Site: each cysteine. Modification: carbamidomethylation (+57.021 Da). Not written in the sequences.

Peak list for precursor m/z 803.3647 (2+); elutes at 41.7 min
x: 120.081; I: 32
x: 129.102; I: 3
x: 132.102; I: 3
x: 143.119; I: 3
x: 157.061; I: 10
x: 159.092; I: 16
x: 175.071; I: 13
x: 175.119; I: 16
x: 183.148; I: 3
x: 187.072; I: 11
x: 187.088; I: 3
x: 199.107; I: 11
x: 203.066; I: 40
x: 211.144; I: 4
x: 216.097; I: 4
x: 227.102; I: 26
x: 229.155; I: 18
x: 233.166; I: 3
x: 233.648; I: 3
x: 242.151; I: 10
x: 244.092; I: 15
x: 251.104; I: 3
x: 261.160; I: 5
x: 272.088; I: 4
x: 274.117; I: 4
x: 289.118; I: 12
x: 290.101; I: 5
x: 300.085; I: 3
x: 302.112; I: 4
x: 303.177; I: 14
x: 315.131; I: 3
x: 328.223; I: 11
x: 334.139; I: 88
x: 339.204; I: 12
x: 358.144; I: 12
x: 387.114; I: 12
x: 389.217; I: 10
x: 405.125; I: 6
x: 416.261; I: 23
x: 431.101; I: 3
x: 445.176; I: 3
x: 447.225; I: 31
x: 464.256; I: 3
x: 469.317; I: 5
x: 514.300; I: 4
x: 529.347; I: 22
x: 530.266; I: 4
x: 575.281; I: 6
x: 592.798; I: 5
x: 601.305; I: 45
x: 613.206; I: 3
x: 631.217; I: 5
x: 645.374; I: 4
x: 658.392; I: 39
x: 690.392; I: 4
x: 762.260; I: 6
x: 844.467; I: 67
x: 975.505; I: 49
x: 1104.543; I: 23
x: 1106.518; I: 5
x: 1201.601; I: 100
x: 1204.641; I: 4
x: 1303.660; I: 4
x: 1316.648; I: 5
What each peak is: 175.119 is y1+ +R | 303.177 is y2+ +Q | 416.261 is y3+ +L | 529.347 is y4+ +L | 658.392 is y5+ +E | 844.467 is y6+ +W | 975.505 is y7+ +M | 1104.543 is y8+ +E | 1201.601 is y9+ +P | 601.305 is y9++ | 203.066 is b2+ +SD | 290.101 is b3+ +S | 405.125 is b4+ +D | 631.217 is b6+ +PE | 762.260 is b7+ +M | 592.798 is y9-NH3++ | 272.088 is b3-H2O+ | 387.114 is b4-H2O+ | 613.206 is b6-H2O+ | 175.071 is a2+ | 199.107 is internal PE-CO | 227.102 is internal PE | 242.151 is internal LQ | 358.144 is internal PEM | 159.092 is W immonium
Interpretation: SDSDPEMWELLQR
Certainty: 0.99
Mods: none | Formula: C68H104N18O25S | Calculated mass: 1604.7141 Da | Error: +0.5 ppm | Cleavages seen: 11 of 12 | Residues whose order the peaks leave open: S1-D2

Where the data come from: Source organism: Homo sapiens. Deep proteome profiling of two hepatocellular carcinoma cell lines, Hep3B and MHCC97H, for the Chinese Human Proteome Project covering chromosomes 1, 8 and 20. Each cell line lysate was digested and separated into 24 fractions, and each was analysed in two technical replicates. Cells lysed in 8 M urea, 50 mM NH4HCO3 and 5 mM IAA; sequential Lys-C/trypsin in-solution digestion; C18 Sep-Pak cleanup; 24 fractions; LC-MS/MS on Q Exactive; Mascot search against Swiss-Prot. Conditions of this sample: run type: fraction series; strain: Hep3B; material: cells; health: hepatocellular carcinoma; method: Q Exactive, data-dependent LC-MS/MS; fraction: fraction 1. Ions fragmented via HCD.